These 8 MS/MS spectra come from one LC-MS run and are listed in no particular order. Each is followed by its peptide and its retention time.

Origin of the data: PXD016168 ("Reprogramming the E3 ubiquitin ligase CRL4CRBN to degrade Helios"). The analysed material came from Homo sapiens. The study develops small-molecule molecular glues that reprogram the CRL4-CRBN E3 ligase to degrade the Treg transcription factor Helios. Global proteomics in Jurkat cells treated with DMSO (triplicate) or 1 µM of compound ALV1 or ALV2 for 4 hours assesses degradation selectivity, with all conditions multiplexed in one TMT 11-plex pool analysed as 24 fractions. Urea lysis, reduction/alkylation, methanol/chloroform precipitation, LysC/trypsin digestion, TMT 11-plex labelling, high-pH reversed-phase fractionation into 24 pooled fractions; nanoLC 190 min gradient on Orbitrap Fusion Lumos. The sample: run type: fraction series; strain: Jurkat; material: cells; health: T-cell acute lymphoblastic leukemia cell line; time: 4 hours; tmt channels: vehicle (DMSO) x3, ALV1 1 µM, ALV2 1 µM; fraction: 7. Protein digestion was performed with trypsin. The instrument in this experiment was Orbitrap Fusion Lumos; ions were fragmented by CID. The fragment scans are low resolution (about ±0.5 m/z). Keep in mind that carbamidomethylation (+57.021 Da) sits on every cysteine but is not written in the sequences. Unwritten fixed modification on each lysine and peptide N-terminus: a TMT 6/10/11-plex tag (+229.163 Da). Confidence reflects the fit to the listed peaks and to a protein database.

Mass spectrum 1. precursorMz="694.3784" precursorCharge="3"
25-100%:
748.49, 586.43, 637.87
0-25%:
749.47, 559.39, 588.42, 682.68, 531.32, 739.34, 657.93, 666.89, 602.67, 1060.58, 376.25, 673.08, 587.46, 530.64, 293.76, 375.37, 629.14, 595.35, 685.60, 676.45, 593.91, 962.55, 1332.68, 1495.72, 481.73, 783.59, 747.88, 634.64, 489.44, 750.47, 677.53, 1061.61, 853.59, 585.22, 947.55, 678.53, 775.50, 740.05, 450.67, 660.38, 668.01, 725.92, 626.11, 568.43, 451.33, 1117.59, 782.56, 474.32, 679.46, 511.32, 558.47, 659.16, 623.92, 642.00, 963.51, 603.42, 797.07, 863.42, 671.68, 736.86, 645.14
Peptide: ETSIDDGLGSQYPLK (prob. 99%)
Peaks accounted for:
  376.25 y1+ +K
  489.44 y2+ +L
  586.43 y3+ +P
  293.76 y3++
  375.37 y4++ +Y
  511.32 y7++ +GSQ
  660.38 b4+
  775.50 b5+ +D
  1060.58 b8+ +DGL
  1117.59 b9+ +G
  559.39 b9++
  602.67 b10++ +S
  1332.68 b11+ +Q
  666.89 b11++
  1495.72 b12+ +Y
  748.49 b12++
  797.07 b13++ +P
  657.93 b11-H2O++
  739.34 b12-H2O++
  587.46 y3+ isotope
  1061.61 b8+ isotope
Eluted at 115.9 min

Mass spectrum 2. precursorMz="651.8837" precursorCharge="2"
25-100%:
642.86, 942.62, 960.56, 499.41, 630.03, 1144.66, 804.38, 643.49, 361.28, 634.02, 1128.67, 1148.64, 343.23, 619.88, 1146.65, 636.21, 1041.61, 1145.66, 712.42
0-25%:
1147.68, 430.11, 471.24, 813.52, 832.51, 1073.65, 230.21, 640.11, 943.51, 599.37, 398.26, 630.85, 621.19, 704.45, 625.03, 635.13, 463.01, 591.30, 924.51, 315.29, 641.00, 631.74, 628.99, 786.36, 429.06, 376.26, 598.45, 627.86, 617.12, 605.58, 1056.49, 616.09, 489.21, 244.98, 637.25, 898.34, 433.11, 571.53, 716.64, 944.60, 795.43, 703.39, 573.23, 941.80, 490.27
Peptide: LQQLTEVSR (prob. 99%)
Peaks accounted for:
  361.28 y3+ +VSR
  591.30 y5+ +TE
  704.45 y6+ +L
  832.51 y7+ +Q
  960.56 y8+ +Q
  343.23 b1+ +L
  471.24 b2+ +Q
  599.37 b3+ +Q
  712.42 b4+ +L
  813.52 b5+ +T
  942.62 b6+ +E
  1041.61 b7+ +V
  1128.67 b8+ +S
  573.23 y5-H2O+
  795.43 b5-H2O+
  924.51 b6-H2O+
  315.29 a1+
  571.53 a3+
  642.86 p-H2O++
Eluted at 66.8 min

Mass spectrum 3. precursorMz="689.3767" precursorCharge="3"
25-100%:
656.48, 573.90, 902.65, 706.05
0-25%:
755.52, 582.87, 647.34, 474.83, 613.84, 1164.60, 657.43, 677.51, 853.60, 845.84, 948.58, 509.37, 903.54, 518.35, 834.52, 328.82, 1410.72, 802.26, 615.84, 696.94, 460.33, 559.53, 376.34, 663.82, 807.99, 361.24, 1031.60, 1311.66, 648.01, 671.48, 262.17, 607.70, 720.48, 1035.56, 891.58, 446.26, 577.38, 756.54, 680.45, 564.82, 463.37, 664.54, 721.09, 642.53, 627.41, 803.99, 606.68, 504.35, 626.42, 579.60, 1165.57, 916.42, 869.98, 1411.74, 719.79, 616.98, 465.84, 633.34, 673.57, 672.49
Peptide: LSFEQGGSEFVPVVVSR (prob. 99%)
Peaks accounted for:
  262.17 y2+ +SR
  361.24 y3+ +V
  460.33 y4+ +V
  656.48 y6+ +PV
  328.82 y6++
  755.52 y7+ +V
  902.65 y8+ +F
  1031.60 y9+ +E
  577.38 b3+ +LSF
  834.52 b5+ +EQ
  891.58 b6+ +G
  948.58 b7+ +G
  474.83 b7++
  1035.56 b8+ +S
  518.35 b8++
  1164.60 b9+ +E
  582.87 b9++
  1311.66 b10+ +F
  1410.72 b11+ +V
  706.05 b11++
  803.99 b13++ +PV
  509.37 b8-H2O++
  573.90 b9-H2O++
  647.34 b10-H2O++
  696.94 b11-H2O++
  853.60 b14++ or y16-H2O++
  657.43 y6+ isotope
  756.54 y7+ isotope
  903.54 y8+ isotope
  1165.57 b9+ isotope
  1411.74 b11+ isotope
Eluted at 172.8 min

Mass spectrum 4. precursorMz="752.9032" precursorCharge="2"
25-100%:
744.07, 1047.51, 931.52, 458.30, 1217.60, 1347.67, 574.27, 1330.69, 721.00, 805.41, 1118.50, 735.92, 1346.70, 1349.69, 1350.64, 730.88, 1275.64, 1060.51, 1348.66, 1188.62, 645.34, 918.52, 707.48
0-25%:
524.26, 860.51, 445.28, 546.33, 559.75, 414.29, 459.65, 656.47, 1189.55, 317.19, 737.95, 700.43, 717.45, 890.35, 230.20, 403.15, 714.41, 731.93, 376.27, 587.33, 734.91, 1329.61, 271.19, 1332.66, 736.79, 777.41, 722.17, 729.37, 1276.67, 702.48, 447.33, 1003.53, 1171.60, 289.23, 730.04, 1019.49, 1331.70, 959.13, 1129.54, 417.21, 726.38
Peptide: SQEACLEAVLR (prob. 99%)
Peaks accounted for:
  458.30 y4+
  587.33 y5+ +E
  700.43 y6+ +L
  860.51 y7+ +C
  931.52 y8+ +A
  1060.51 y9+ +E
  1188.62 y10+ +Q
  317.19 b1+ +S
  445.28 b2+ +Q
  574.27 b3+ +E
  645.34 b4+ +A
  805.41 b5+ +C
  918.52 b6+ +L
  1047.51 b7+ +E
  1118.50 b8+ +A
  1217.60 b9+ +V
  1330.69 b10+ +L
  271.19 y2-NH3+
  1171.60 y10-NH3+
  289.23 a1+
  417.21 a2+
  546.33 a3+
  777.41 a5+
  1019.49 a7+
  744.07 p-H2O++
  1189.55 y10+ isotope
  1331.70 b10+ isotope
Eluted at 93.6 min

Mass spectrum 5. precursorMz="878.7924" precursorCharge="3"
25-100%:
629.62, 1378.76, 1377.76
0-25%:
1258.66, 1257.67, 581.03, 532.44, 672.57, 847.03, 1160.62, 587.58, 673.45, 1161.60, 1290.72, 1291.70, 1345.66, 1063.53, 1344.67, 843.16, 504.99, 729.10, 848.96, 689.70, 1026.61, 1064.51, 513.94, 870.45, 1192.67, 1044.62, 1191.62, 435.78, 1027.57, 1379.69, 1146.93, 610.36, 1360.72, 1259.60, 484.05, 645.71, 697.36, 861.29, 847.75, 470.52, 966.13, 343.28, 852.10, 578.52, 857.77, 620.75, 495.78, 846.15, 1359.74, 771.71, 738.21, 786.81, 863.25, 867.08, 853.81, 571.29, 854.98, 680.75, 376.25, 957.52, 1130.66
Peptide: IPMTPTSSFVSPPPPTASPHSNR (prob. 99%)
Peaks accounted for:
  376.25 y3+ +SNR
  610.36 y5+ +PH
  697.36 y6+ +S
  1063.53 y10+
  532.44 y10++
  1160.62 y11+ +P
  581.03 y11++
  1257.67 y12+ +P
  629.62 y12++
  1344.67 y13+ +S
  343.28 b1+ +I
  571.29 b3+ +PM
  870.45 b6+ +TPT
  957.52 b7+ +S
  1044.62 b8+ +S
  1191.62 b9+ +F
  1290.72 b10+ +V
  1377.76 b11+ +S
  1026.61 b8-H2O+
  1359.74 b11-H2O+
  672.57 b4+ or y13++
  1027.57 b8-H2O+ isotope
  1064.51 y10+ isotope
  1161.60 y11+ isotope
  1291.70 b10+ isotope
Eluted at 117.8 min

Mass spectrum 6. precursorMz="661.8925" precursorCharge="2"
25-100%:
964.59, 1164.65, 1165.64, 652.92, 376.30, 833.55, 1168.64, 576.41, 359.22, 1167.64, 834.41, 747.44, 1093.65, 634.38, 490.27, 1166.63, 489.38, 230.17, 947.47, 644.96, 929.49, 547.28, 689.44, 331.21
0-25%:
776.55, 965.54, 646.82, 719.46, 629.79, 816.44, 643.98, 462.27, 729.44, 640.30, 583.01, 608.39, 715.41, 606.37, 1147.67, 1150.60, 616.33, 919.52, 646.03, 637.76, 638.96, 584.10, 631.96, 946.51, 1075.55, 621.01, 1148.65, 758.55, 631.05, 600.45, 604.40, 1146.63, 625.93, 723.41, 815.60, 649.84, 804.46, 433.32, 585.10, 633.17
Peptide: EMGSLSIK (prob. 99%)
Peaks accounted for:
  376.30 y1+ +K
  489.38 y2+ +I
  576.41 y3+ +S
  689.44 y4+ +L
  776.55 y5+ +S
  833.55 y6+ +G
  964.59 y7+ +M
  359.22 b1+ +E
  490.27 b2+ +M
  547.28 b3+ +G
  634.38 b4+ +S
  747.44 b5+ +L
  947.47 b7+ +SI
  758.55 y5-H2O+
  815.60 y6-H2O+
  946.51 y7-H2O+
  616.33 b4-H2O+
  729.44 b5-H2O+
  816.44 b6-H2O+
  929.49 b7-H2O+
  331.21 a1+
  462.27 a2+
  606.37 a4+
  719.46 a5+
  919.52 a7+
  652.92 p-H2O++
  965.54 y7+ isotope
Eluted at 84.4 min

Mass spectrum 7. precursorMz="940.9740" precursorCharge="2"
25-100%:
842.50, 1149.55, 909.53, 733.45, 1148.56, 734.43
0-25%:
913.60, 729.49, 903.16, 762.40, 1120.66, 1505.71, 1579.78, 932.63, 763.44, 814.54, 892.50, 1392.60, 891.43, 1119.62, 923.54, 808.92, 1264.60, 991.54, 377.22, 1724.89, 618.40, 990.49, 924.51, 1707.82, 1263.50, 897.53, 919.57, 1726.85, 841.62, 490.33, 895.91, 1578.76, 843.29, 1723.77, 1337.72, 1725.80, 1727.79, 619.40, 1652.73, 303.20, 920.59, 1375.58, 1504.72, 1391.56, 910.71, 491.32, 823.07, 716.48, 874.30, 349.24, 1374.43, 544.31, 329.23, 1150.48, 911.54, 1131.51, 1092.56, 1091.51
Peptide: FLQDGTVEGCLEQR (prob. 99%)
Peaks accounted for:
  303.20 y2+ +QR
  762.40 y6+
  1091.51 y9+ +TVE
  1148.56 y10+ +G
  1263.50 y11+ +D
  1391.56 y12+ +Q
  1504.72 y13+ +L
  377.22 b1+ +F
  490.33 b2+ +L
  618.40 b3+ +Q
  733.45 b4+ +D
  1119.62 b8+
  1578.76 b12+
  1131.51 y10-NH3+
  716.48 b4-NH3+
  349.24 a1+
Eluted at 102.3 min

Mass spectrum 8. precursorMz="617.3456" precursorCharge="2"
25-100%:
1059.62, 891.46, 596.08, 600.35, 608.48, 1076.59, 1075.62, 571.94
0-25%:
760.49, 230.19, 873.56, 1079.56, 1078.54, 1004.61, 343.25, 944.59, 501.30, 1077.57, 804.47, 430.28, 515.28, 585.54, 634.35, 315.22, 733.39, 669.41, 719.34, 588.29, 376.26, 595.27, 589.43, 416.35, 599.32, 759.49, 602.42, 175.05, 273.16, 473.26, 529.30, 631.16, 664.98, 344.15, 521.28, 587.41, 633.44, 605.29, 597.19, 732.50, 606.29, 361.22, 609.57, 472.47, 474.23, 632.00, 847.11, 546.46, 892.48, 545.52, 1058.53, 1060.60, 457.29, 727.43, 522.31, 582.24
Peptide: LSAVCIADR (prob. 99%)
Peaks accounted for:
  175.05 y1+ +R
  361.22 y3+ +AD
  634.35 y5+ +CI
  733.39 y6+ +V
  804.47 y7+ +A
  891.46 y8+ +S
  343.25 b1+ +L
  430.28 b2+ +S
  501.30 b3+ +A
  600.35 b4+ +V
  760.49 b5+ +C
  873.56 b6+ +I
  944.59 b7+ +A
  1059.62 b8+ +D
  273.16 y2-NH3+
  457.29 y4-NH3+
  315.22 a1+
  473.26 a3+
  732.50 a5+
  608.48 p-H2O++
  892.48 y8+ isotope
  1060.60 b8+ isotope
Eluted at 65.6 min